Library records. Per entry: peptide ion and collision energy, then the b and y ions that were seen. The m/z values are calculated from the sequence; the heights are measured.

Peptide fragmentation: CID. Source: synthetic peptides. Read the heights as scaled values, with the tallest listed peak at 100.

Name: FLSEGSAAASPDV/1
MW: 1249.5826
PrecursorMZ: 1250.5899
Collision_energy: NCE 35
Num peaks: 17
417.1980 2 y4
477.2344 2 b4
488.2351 2 y5
534.2559 1 b5
559.2722 4 y6
621.2878 2 b6
630.3093 7 y7
692.3250 4 b7
717.3414 3 y8
763.3621 15 b8
774.3629 5 y9
834.3992 24 b9
903.4054 100 y10
921.4312 72 b10
990.4374 12 y11
1018.4840 1 b11
1133.5110 10 b12

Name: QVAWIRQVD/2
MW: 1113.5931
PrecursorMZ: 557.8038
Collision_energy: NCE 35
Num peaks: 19
228.1343 16 b2
233.1132 4 y2
259.1401 1 y4^2
299.1714 13 b3
361.1718 3 y3
377.7216 4 b6^2
408.7218 19 y6^2
441.7509 20 b7^2
444.2403 19 y7^2
485.2507 20 b4
491.2851 100 b8^2
493.7745 6 y8^2
517.2729 73 y4
598.3348 10 b5
630.3569 79 y5
754.4359 7 b6
816.4363 30 y6
882.4944 7 b7
887.4734 57 y7

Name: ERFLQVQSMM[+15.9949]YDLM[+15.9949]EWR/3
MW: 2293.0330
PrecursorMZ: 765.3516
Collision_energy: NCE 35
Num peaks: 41
273.6554 3 b4^2
286.1510 22 b2
337.6847 11 b5^2
361.1983 64 y2
375.6838 8 y5^2
387.2189 17 b6^2
451.2481 25 b7^2
490.2408 67 y3
494.7642 22 b8^2
514.7289 61 y7^2
546.3035 33 b4
560.2844 11 b9^2
588.2466 78 y8^2
633.8021 39 b10^2
637.2762 78 y4
653.7669 50 y9^2
674.3621 97 b5
697.2829 72 y10^2
715.3338 69 b11^2
750.3604 67 y5
772.8472 8 b12^2
773.4304 61 b6
810.8464 31 y12^2
829.3893 44 b13^2
865.3873 97 y6
874.8757 33 y13^2
901.4890 67 b7
902.9070 67 b14^2
931.4177 14 y14^2
967.4283 69 b15^2
988.5211 36 b8
1004.9519 36 y15^2
1028.4506 100 y7
1060.4679 81 b16^2
1083.0024 6 y16^2
1119.5615 31 b9
1175.4860 58 y8
1266.5969 11 b10
1306.5265 11 y9
1393.5585 28 y10
1521.6171 3 y11

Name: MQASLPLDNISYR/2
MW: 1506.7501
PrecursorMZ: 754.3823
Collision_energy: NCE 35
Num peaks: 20
260.1064 5 b2
331.1435 4 b3
338.1823 1 y2
418.1755 2 b4
425.2143 7 y3
489.2562 2 y8^2
531.2595 15 b5
538.2984 2 y4
624.8328 1 y11^2
652.3413 5 y5
688.8621 7 y12^2
741.3964 1 b7
767.3682 4 y6
856.4233 1 b8
880.4523 2 y7
977.5051 100 y8
1083.5503 2 b10
1090.5891 7 y9
1177.6212 10 y10
1248.6583 15 y11

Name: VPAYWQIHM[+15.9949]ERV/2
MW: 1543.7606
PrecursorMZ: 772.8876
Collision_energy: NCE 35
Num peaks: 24
268.1656 5 b3
274.1874 5 y2
403.2299 12 y3
431.2289 7 b4
464.7371 3 y7^2
550.2654 17 y4
557.7767 3 y8^2
617.3082 14 b5
636.2975 5 b10^2
639.3084 29 y9^2
674.8270 14 y10^2
687.3243 37 y5
714.3481 31 b11^2
723.3533 100 y11^2
745.3668 14 b6
800.4083 19 y6
858.4509 12 b7
928.4669 22 y7
995.5098 15 b8
1114.5463 25 y8
1142.5452 3 b9
1271.5878 3 b10
1277.6095 7 y9
1348.6467 7 y10

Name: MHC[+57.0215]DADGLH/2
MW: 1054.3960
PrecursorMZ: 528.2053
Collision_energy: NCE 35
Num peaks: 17
156.0768 17 y1
221.1082 9 y4^2
269.1608 99 y2
326.1823 30 y3
394.1285 3 b7^2
429.1373 21 b3
441.2092 4 y4
450.6706 47 b8^2
462.6851 75 y8^2
512.2463 28 y5
544.1642 9 b4
615.2014 1 b5
627.2733 21 y6
730.2283 29 b6
787.3040 100 y7
900.3339 48 b8
924.3629 2 y8

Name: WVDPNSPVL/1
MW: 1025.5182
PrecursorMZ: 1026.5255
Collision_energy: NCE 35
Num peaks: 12
328.2231 9 y3
401.1819 1 b3
415.2551 10 y4
498.2347 1 b4
529.2980 2 y5
612.2776 6 b5
626.3508 74 y6
699.3097 63 b6
741.3777 100 y7
796.3624 9 b7
840.4462 2 y8
895.4308 81 b8

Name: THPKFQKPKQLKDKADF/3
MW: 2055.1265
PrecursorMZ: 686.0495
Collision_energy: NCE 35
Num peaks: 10
239.1139 8 b2
480.2453 2 y4
595.2722 3 y5
788.9515 2 b13^2
796.9434 4 y13^2
836.4512 2 y7
852.9990 1 b14^2
860.9908 2 y14^2
909.5173 100 y15^2
1189.6576 2 y10

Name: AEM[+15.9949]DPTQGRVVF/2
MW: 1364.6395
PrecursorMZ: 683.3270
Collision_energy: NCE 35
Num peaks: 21
265.1547 5 y2
348.1224 3 b3
463.1493 11 b4
501.7191 5 b9^2
520.3242 2 y4
551.2533 32 b10^2
560.2021 2 b5
577.3456 15 y5
583.2872 15 y10^2
600.7875 100 b11^2
661.2498 3 b6
705.4042 3 y6
789.3083 8 b7
806.4519 2 y7
846.3298 1 b8
903.5047 20 y8
1002.4309 5 b9
1018.5316 6 y9
1101.4994 12 b10
1165.5670 1 y10
1200.5677 1 b11

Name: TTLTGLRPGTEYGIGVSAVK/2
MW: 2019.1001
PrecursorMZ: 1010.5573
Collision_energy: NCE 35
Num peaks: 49
316.1867 2 b3
317.2183 5 y3
404.2504 21 y4
417.2344 3 b4
474.2558 2 b5
499.7851 2 b10^2
503.3188 6 y5
511.7795 3 y10^2
560.3402 26 y6
562.3033 2 y11^2
564.3064 2 b11^2
587.3399 8 b6
590.8140 3 y12^2
639.3405 3 y13^2
673.4243 8 y7
674.3488 24 b13^2
717.3910 14 y14^2
730.4457 23 y8
743.4410 100 b7
759.4016 38 b15^2
773.9330 6 y15^2
802.4437 15 y16^2
808.9358 15 b16^2
840.4938 3 b8
852.9676 29 y17^2
887.9703 14 b18^2
893.5091 42 y9
897.5153 14 b9
909.5096 15 y18^2
937.5045 24 b19^2
960.0334 9 y19^2
998.5629 7 b10
1022.5517 6 y10
1123.5994 4 y11
1127.6055 50 b11
1180.6208 5 y12
1277.6736 73 y13
1290.6688 31 b12
1347.6903 22 b13
1433.7747 20 y14
1460.7744 52 b14
1517.7958 16 b15
1546.8588 2 y15
1603.8802 7 y16
1616.8643 39 b16
1703.8962 12 b17
1704.9279 13 y17
1774.9333 24 b18
1874.0018 19 b19

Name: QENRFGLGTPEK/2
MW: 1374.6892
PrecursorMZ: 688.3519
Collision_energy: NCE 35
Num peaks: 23
258.1085 6 b2
276.1554 4 y2
373.2082 69 y3
474.2558 7 y4
502.2514 4 b9^2
528.2525 6 b4
531.2773 15 y5
550.7778 9 b10^2
559.8013 61 y10^2
615.2991 15 b11^2
624.3226 15 y11^2
644.3614 11 y6
675.3209 4 b5
701.3828 7 y7
732.3423 7 b6
845.4265 22 b7
848.4512 11 y8
902.4479 11 b8
1003.4955 100 b9
1004.5524 26 y9
1118.5953 9 y10
1229.5909 22 b11
1247.6378 9 y11